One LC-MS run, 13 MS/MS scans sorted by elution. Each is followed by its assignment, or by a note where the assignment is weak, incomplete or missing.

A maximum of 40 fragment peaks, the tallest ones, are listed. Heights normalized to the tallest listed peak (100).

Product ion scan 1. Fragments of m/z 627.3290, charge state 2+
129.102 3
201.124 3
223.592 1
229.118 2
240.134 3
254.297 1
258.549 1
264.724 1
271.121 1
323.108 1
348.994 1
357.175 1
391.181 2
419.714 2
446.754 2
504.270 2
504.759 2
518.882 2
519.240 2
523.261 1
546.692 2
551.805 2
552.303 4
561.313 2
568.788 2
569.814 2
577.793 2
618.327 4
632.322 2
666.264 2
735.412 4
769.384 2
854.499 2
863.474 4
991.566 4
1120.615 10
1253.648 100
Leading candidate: VEQKHIQKED
Est. probability: 0.99
Share of listed intensity explained: 82% | Protein's organism: Bos taurus | Order not fixed by the main ion series: none
Peak labels:
129.102 3 ?
201.124 3 a2
223.592 1 ?
229.118 2 b2
240.134 3 ?
254.297 1 ?
258.549 1 ?
264.724 1 ?
271.121 1 ?
323.108 1 ?
348.994 1 ?
357.175 1 b3
391.181 2 y3
419.714 2 ?
446.754 2 ?
504.270 2 y8-H2O(2+)
504.759 2 y8-NH3(2+)
518.882 2 ?
519.240 2 y4
523.261 1 int. EQKH
546.692 2 ?
551.805 2 b9-H2O(2+)
552.303 4 ?
561.313 2 ?
568.788 2 y9-H2O(2+)
569.814 2 ?
577.793 2 y9(2+)
618.327 4 prec-H2O(2+)
632.322 2 y5
666.264 2 ?
735.412 4 b6
769.384 2 y6
854.499 2 ?
863.474 4 b7
991.566 4 b8
1120.615 10 b9
1253.648 100 prec

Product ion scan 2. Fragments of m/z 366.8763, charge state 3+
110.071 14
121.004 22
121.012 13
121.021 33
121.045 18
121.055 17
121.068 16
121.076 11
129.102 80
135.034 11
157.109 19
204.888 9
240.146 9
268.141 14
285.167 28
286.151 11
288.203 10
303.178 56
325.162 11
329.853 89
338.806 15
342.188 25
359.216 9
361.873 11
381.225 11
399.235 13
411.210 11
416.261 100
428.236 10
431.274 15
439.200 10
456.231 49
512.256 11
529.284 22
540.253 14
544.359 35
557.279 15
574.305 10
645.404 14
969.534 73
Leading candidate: RQQQAAQIR
Est. probability: 0.60
Peak labels:
110.071 14 ?
121.004 22 ?
121.012 13 ?
121.021 33 ?
121.045 18 ?
121.055 17 ?
121.068 16 ?
121.076 11 ?
129.102 80 ?
135.034 11 ?
157.109 19 y1-H2O
204.888 9 ?
240.146 9 ?
268.141 14 b2-NH3
285.167 28 b2
286.151 11 ?
288.203 10 y2
303.178 56 ?
325.162 11 ?
329.853 89 ?
338.806 15 ?
342.188 25 b6(2+)
359.216 9 ?
361.873 11 ?
381.225 11 ?
399.235 13 y3-NH3
411.210 11 ?
416.261 100 y3
428.236 10 ?
431.274 15 ?
439.200 10 ?
456.231 49 ?
512.256 11 ?
529.284 22 ?
540.253 14 ?
544.359 35 ?
557.279 15 ?
574.305 10 ?
645.404 14 ?
969.534 73 ?
Apparently also in the isolation window: RQGNTKQRI [z=3] - b4 456.231, y4 544.359, b5 557.279, y5 645.404, b8 969.534

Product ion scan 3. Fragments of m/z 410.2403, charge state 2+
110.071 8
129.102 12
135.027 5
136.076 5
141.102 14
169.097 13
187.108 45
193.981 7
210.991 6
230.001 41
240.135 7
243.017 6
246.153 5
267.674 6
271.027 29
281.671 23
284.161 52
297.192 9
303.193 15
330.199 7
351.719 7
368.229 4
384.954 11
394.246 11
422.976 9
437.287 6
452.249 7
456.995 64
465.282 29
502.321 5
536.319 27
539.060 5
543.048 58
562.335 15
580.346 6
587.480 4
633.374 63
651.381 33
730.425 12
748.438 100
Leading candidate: APAKPAPPA
Est. probability: 0.99
Share of listed intensity explained: 57% | Protein's organism: Homo sapiens | Order not fixed by the main ion series: none
Peak labels:
110.071 8 ?
129.102 12 ?
135.027 5 ?
136.076 5 ?
141.102 14 a2
169.097 13 b2
187.108 45 y2
193.981 7 ?
210.991 6 ?
230.001 41 ?
240.135 7 b3
243.017 6 ?
246.153 5 ?
267.674 6 ?
271.027 29 ?
281.671 23 ?
284.161 52 y3
297.192 9 int. PAK
303.193 15 ?
330.199 7 ?
351.719 7 ?
368.229 4 b4
384.954 11 ?
394.246 11 int. PAKP
422.976 9 ?
437.287 6 a5
452.249 7 y5
456.995 64 ?
465.282 29 b5
502.321 5 ?
536.319 27 b6
539.060 5 ?
543.048 58 ?
562.335 15 int. PAKPAP
580.346 6 y6
587.480 4 ?
633.374 63 b7
651.381 33 y7
730.425 12 b8
748.438 100 y8

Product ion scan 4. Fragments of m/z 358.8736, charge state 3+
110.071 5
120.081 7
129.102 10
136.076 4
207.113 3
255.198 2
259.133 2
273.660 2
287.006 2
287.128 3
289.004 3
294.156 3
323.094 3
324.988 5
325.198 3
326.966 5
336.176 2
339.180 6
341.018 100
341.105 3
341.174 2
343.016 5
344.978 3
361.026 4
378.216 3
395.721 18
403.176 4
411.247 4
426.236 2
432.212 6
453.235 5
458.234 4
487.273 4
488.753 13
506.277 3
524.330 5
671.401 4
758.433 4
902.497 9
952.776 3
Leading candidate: KTSSFIRHV
Est. probability: 0.90
Share of listed intensity explained: 11% | Protein's organism: Homo sapiens | Order not fixed by the main ion series: K1-S3, R7-V9
Peak labels:
110.071 5 immonium H
120.081 7 immonium F
129.102 10 ?
136.076 4 ?
207.113 3 ?
255.198 2 ?
259.133 2 ?
273.660 2 ?
287.006 2 ?
287.128 3 ?
289.004 3 ?
294.156 3 ?
323.094 3 ?
324.988 5 ?
325.198 3 ?
326.966 5 ?
336.176 2 ?
339.180 6 ?
341.018 100 ?
341.105 3 ?
341.174 2 ?
343.016 5 ?
344.978 3 ?
361.026 4 ?
378.216 3 ?
395.721 18 ?
403.176 4 ?
411.247 4 y3
426.236 2 ?
432.212 6 ?
453.235 5 ?
458.234 4 ?
487.273 4 ?
488.753 13 ?
506.277 3 ?
524.330 5 y4
671.401 4 y5
758.433 4 y6
902.497 9 ?
952.776 3 ?

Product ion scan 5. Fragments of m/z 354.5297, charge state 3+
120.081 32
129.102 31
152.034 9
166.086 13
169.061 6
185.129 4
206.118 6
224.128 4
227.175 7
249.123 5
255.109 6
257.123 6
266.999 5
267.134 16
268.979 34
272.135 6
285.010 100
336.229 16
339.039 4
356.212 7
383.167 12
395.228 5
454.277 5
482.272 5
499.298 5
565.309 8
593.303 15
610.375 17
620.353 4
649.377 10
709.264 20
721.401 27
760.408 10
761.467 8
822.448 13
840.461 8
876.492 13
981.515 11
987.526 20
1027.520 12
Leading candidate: GQDRPIKTF
Est. probability: 0.99
Share of listed intensity explained: 22% | Protein's organism: Homo sapiens | Order not fixed by the main ion series: G1-Q2, R4-I6
Peak labels:
120.081 32 immonium F
129.102 31 ?
152.034 9 ?
166.086 13 y1
169.061 6 b2-NH3
185.129 4 ?
206.118 6 ?
224.128 4 ?
227.175 7 ?
249.123 5 y2-H2O
255.109 6 ?
257.123 6 ?
266.999 5 ?
267.134 16 y2
268.979 34 ?
272.135 6 ?
285.010 100 ?
336.229 16 ?
339.039 4 ?
356.212 7 ?
383.167 12 ?
395.228 5 y3
454.277 5 ?
482.272 5 int. DRPI
499.298 5 ?
565.309 8 ?
593.303 15 ?
610.375 17 ?
620.353 4 ?
649.377 10 ?
709.264 20 ?
721.401 27 ?
760.408 10 ?
761.467 8 y6
822.448 13 ?
840.461 8 ?
876.492 13 y7
981.515 11 ?
987.526 20 y8-NH3
1027.520 12 ?

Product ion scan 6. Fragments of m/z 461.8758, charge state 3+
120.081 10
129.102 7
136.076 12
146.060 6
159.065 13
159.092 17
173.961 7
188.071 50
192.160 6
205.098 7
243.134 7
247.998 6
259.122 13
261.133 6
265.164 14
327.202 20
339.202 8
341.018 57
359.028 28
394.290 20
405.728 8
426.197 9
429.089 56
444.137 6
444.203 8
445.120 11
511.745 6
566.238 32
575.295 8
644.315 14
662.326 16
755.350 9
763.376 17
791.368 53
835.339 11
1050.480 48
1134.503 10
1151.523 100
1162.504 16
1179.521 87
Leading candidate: RMYDERAQEW
Est. probability: 0.90
Share of listed intensity explained: 39% | Protein's organism: Homo sapiens | Order not fixed by the main ion series: R1-D4, E5-R6, A7-Q8
Peak labels:
120.081 10 ?
129.102 7 ?
136.076 12 immonium Y
146.060 6 ?
159.065 13 ?
159.092 17 immonium W
173.961 7 ?
188.071 50 ?
192.160 6 ?
205.098 7 y1
243.134 7 ?
247.998 6 ?
259.122 13 ?
261.133 6 ?
265.164 14 ?
327.202 20 ?
339.202 8 ?
341.018 57 ?
359.028 28 ?
394.290 20 ?
405.728 8 ?
426.197 9 b6(2+)
429.089 56 ?
444.137 6 ?
444.203 8 ?
445.120 11 ?
511.745 6 ?
566.238 32 b4
575.295 8 ?
644.315 14 ?
662.326 16 ?
755.350 9 ?
763.376 17 ?
791.368 53 ?
835.339 11 ?
1050.480 48 b8
1134.503 10 ?
1151.523 100 a9
1162.504 16 b9-NH3
1179.521 87 b9

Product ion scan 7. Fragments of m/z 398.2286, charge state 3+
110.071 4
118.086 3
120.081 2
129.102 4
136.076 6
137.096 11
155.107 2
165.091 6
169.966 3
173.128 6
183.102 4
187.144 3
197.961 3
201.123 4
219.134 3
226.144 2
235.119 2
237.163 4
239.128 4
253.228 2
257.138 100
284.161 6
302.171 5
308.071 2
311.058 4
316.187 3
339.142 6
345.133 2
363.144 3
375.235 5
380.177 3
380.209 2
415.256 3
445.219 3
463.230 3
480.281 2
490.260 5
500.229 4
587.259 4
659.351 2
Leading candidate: no confident match

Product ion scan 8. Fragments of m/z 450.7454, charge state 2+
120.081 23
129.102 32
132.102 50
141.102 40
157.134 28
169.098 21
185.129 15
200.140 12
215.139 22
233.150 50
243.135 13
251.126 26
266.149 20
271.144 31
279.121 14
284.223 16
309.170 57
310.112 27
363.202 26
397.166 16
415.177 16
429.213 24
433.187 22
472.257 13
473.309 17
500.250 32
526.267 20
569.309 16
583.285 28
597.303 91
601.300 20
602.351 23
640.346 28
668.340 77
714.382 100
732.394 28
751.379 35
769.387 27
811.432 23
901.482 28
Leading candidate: APPPAYATL
Est. probability: 0.99
Share of listed intensity explained: 62% | Protein's organism: Homo sapiens | Order not fixed by the main ion series: A1-P2, A5-Y6
Peak labels:
120.081 23 ?
129.102 32 ?
132.102 50 y1
141.102 40 a2
157.134 28 ?
169.098 21 b2
185.129 15 ?
200.140 12 ?
215.139 22 y2-H2O
233.150 50 y2
243.135 13 ?
251.126 26 ?
266.149 20 b3
271.144 31 ?
279.121 14 ?
284.223 16 ?
309.170 57 ?
310.112 27 ?
363.202 26 b4
397.166 16 ?
415.177 16 ?
429.213 24 int. PPAY
433.187 22 ?
472.257 13 ?
473.309 17 ?
500.250 32 int. PPAYA
526.267 20 int. PPPAY
569.309 16 a6
583.285 28 ?
597.303 91 b6
601.300 20 int. PPAYAT
602.351 23 ?
640.346 28 a7
668.340 77 b7
714.382 100 y7-H2O
732.394 28 y7
751.379 35 b8-H2O
769.387 27 b8
811.432 23 y8-H2O
901.482 28 ?

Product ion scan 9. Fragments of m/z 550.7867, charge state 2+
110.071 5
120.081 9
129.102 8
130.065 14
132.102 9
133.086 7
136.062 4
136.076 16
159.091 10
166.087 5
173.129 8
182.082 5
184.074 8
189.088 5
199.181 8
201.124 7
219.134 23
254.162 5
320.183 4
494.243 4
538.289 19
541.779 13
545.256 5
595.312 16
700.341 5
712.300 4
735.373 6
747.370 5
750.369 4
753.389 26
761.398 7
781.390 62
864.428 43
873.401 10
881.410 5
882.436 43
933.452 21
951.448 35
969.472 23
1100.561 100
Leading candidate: RPFHGWTSL
Est. probability: 0.99
Share of listed intensity explained: 65% | Protein's organism: Homo sapiens | Order not fixed by the main ion series: R1-P2
Peak labels:
110.071 5 immonium H
120.081 9 immonium F
129.102 8 ?
130.065 14 ?
132.102 9 y1
133.086 7 ?
136.062 4 ?
136.076 16 ?
159.091 10 immonium W
166.087 5 ?
173.129 8 ?
182.082 5 ?
184.074 8 ?
189.088 5 int. TS
199.181 8 ?
201.124 7 y2-H2O
219.134 23 y2
254.162 5 b2
320.183 4 y3
494.243 4 ?
538.289 19 b4
541.779 13 prec-H2O(2+)
545.256 5 ?
595.312 16 b5
700.341 5 y6
712.300 4 ?
735.373 6 ?
747.370 5 ?
750.369 4 ?
753.389 26 ?
761.398 7 ?
781.390 62 b6
864.428 43 b7-H2O
873.401 10 ?
881.410 5 ?
882.436 43 b7
933.452 21 ?
951.448 35 ?
969.472 23 b8
1100.561 100 prec

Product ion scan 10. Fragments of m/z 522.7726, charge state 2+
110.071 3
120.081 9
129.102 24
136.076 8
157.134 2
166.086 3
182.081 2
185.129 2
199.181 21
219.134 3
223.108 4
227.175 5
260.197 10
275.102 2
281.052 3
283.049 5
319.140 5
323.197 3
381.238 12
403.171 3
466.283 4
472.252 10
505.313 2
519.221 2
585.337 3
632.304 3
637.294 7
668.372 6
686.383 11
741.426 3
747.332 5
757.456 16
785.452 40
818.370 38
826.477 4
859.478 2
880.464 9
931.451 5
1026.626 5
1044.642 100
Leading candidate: LLADIEAHY
Est. probability: 0.99
Share of listed intensity explained: 24% | Protein's organism: Homo sapiens | Order not fixed by the main ion series: E6-A7
Peak labels:
110.071 3 immonium H
120.081 9 ?
129.102 24 ?
136.076 8 immonium Y
157.134 2 ?
166.086 3 ?
182.081 2 y1
185.129 2 ?
199.181 21 a2
219.134 3 ?
223.108 4 ?
227.175 5 b2
260.197 10 ?
275.102 2 ?
281.052 3 ?
283.049 5 ?
319.140 5 y2
323.197 3 ?
381.238 12 ?
403.171 3 ?
466.283 4 ?
472.252 10 ?
505.313 2 ?
519.221 2 y4
585.337 3 ?
632.304 3 y5
637.294 7 ?
668.372 6 ?
686.383 11 ?
741.426 3 ?
747.332 5 y6
757.456 16 ?
785.452 40 ?
818.370 38 y7
826.477 4 ?
859.478 2 ?
880.464 9 ?
931.451 5 y8
1026.626 5 ?
1044.642 100 ?

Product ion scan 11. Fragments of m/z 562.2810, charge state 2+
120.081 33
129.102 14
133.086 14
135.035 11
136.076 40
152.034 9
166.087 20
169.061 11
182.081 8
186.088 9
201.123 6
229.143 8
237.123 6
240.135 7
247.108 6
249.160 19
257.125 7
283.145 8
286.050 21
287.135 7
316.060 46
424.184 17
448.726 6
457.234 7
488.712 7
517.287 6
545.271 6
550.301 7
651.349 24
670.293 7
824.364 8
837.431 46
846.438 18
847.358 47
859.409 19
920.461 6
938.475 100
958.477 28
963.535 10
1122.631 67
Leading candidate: GQTWTREVF
Est. probability: 0.99
Share of listed intensity explained: 42% | Protein's organism: Homo sapiens | Order not fixed by the main ion series: G1-Q2, R6-E7
Peak labels:
120.081 33 immonium F
129.102 14 ?
133.086 14 ?
135.035 11 ?
136.076 40 ?
152.034 9 ?
166.087 20 y1
169.061 11 b2-NH3
182.081 8 ?
186.088 9 b2
201.123 6 ?
229.143 8 ?
237.123 6 ?
240.135 7 ?
247.108 6 ?
249.160 19 ?
257.125 7 ?
283.145 8 ?
286.050 21 ?
287.135 7 b3
316.060 46 ?
424.184 17 ?
448.726 6 ?
457.234 7 ?
488.712 7 ?
517.287 6 ?
545.271 6 ?
550.301 7 y4
651.349 24 y5
670.293 7 ?
824.364 8 ?
837.431 46 y6
846.438 18 ?
847.358 47 ?
859.409 19 b7
920.461 6 y7-H2O
938.475 100 y7
958.477 28 b8
963.535 10 ?
1122.631 67 ?

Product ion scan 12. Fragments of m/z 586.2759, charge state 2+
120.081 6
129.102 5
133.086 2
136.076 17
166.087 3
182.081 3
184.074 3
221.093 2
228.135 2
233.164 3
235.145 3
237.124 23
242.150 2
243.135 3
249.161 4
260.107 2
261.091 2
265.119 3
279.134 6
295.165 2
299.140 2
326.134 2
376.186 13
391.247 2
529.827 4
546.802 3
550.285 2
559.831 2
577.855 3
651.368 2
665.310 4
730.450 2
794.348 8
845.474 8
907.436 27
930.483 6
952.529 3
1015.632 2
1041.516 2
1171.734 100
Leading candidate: TYLEDRPMF
Est. probability: 0.99
Share of listed intensity explained: 31% | Protein's organism: Homo sapiens | Order not fixed by the main ion series: T1-Y2, R6-M8
Peak labels:
120.081 6 immonium F
129.102 5 ?
133.086 2 ?
136.076 17 immonium Y
166.087 3 y1
182.081 3 ?
184.074 3 ?
221.093 2 ?
228.135 2 ?
233.164 3 ?
235.145 3 ?
237.124 23 a2
242.150 2 ?
243.135 3 ?
249.161 4 ?
260.107 2 ?
261.091 2 ?
265.119 3 b2
279.134 6 ?
295.165 2 ?
299.140 2 ?
326.134 2 ?
376.186 13 ?
391.247 2 ?
529.827 4 ?
546.802 3 ?
550.285 2 y4
559.831 2 ?
577.855 3 ?
651.368 2 ?
665.310 4 y5
730.450 2 ?
794.348 8 y6
845.474 8 ?
907.436 27 y7
930.483 6 ?
952.529 3 ?
1015.632 2 ?
1041.516 2 ?
1171.734 100 ?

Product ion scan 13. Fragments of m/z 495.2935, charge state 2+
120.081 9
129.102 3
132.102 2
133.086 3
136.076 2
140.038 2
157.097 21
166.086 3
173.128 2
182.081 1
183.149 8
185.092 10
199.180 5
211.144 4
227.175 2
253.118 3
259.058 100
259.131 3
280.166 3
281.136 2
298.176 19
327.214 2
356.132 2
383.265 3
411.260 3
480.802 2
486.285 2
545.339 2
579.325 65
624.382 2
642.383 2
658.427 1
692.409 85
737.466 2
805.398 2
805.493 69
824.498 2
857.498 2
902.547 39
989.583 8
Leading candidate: SPLIGRISF
Est. probability: 0.99
Share of listed intensity explained: 73% | Protein's organism: Homo sapiens | Order not fixed by the main ion series: G5-R6
Peak labels:
120.081 9 immonium F
129.102 3 ?
132.102 2 ?
133.086 3 ?
136.076 2 ?
140.038 2 ?
157.097 21 a2
166.086 3 y1
173.128 2 ?
182.081 1 ?
183.149 8 int. PL-CO
185.092 10 b2
199.180 5 int. LI-CO
211.144 4 int. PL
227.175 2 int. LI
253.118 3 y2
259.058 100 ?
259.131 3 ?
280.166 3 b3-H2O
281.136 2 ?
298.176 19 b3
327.214 2 int. IGR
356.132 2 ?
383.265 3 a4
411.260 3 b4
480.802 2 ?
486.285 2 prec-H2O(2+)
545.339 2 ?
579.325 65 y5
624.382 2 b6
642.383 2 ?
658.427 1 ?
692.409 85 y6
737.466 2 b7
805.398 2 ?
805.493 69 y7
824.498 2 b8
857.498 2 ?
902.547 39 y8
989.583 8 prec

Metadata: The biological source of the sample is Homo sapiens. The spectra come from peptides that were not subjected to protease digestion. Instrument of acquisition: Orbitrap Ascend.